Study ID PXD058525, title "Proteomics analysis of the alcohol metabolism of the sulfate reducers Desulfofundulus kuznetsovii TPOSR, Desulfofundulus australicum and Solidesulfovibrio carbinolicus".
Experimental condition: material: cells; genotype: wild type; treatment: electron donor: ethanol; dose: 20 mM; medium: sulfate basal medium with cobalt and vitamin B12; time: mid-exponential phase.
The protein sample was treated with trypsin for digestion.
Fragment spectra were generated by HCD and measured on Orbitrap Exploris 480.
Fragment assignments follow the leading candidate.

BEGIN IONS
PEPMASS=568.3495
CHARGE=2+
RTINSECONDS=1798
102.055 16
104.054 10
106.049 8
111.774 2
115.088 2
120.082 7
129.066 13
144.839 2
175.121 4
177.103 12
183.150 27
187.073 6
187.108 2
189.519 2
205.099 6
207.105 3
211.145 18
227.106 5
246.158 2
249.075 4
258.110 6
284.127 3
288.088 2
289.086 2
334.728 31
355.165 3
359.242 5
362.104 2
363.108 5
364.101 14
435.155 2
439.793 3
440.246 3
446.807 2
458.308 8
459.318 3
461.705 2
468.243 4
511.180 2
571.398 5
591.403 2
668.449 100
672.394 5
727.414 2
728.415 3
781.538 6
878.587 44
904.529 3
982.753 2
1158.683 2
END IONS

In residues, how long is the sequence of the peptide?
Peptide length = 11 residues.

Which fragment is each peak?
668.449 is y6; 878.587 is y8; 334.728 is y6^2; 183.150 is internal PL-CO; 211.145 is internal PL; 102.055 is imm E; 129.066 is b2; 458.308 is y4; 258.110 is b3; 781.538 is y7; 187.073 is internal GE; 227.106 is internal EP; 359.242 is y3; 571.398 is y5; 468.243 is b5; 175.121 is y1; 439.793 is y8^2; 355.165 is b4; 284.127 is internal GEP; 246.158 is y2

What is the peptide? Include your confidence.
AGEPLPLVLAR
Posterior probability: 99%

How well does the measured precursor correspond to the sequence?
By calculation the m/z is 568.3453, which means an error of +7.3 ppm.

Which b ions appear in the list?
b2, b3, b4 and b5.

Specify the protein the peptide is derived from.
Sensory/regulatory protein RpfC (C3Y92_04530, A0A4P6HJ01, Solidesulfovibrio carbinolicus), residues 151 to 161.

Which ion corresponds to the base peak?
For m/z 668.449, the assignment is y6: the last 6 residues (PLVLAR), charge 1+.